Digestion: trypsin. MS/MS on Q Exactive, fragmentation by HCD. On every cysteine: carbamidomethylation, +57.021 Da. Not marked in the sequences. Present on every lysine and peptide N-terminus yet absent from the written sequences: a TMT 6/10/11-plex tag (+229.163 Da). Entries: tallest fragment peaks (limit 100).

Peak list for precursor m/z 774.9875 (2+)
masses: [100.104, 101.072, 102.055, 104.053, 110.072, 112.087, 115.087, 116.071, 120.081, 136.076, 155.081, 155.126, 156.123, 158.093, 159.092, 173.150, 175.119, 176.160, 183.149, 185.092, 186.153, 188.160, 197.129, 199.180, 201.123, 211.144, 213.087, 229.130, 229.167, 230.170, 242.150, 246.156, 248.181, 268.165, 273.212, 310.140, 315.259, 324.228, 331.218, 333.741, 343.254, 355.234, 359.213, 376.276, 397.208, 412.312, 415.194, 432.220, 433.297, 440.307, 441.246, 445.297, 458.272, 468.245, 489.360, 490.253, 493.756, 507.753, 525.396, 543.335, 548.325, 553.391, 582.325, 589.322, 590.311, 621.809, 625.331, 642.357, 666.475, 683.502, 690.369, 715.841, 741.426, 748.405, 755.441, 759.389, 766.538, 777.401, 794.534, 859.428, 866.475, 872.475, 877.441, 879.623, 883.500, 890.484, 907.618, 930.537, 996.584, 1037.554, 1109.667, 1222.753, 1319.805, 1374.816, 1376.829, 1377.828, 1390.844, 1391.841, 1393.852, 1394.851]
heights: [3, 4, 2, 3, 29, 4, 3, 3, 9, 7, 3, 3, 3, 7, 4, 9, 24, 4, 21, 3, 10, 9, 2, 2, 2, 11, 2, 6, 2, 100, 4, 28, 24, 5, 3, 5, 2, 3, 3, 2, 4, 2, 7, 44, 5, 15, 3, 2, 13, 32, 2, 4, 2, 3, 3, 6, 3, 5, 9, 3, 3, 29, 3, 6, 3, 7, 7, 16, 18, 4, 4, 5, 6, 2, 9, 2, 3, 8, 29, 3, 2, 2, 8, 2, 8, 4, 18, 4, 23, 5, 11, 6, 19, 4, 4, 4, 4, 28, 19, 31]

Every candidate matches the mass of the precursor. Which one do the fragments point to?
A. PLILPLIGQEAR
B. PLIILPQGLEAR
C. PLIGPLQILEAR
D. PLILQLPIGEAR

D
b and y ions with a match: 9 for A, 9 for B, 7 for C and 14 for D.

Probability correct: 99%
Peak annotations: whole tag (230.170); b2 (440.307); b3 (553.391); b5 (794.534); y2 (246.156); y1 (175.119); y9 (996.584); b4 (666.475); b6 (907.618); y6 (642.357); a2 (412.312); y10 (1109.667); y7 (755.441); a3 (525.396); y8 (883.500); y6-17 (625.331); y1-17 (158.093); y11 (1222.753); y2-17 (229.130); internal PIG (268.165); internal PIGE (397.208); Q immonium (101.072); R-17 immonium (112.087); a5 (766.538); internal LPI (324.228); internal PIGEA (468.245); y4-17 (415.194); a6 (879.623); internal ILQ (355.234); E immonium (102.055); y4 (432.220); y8-17 (866.475)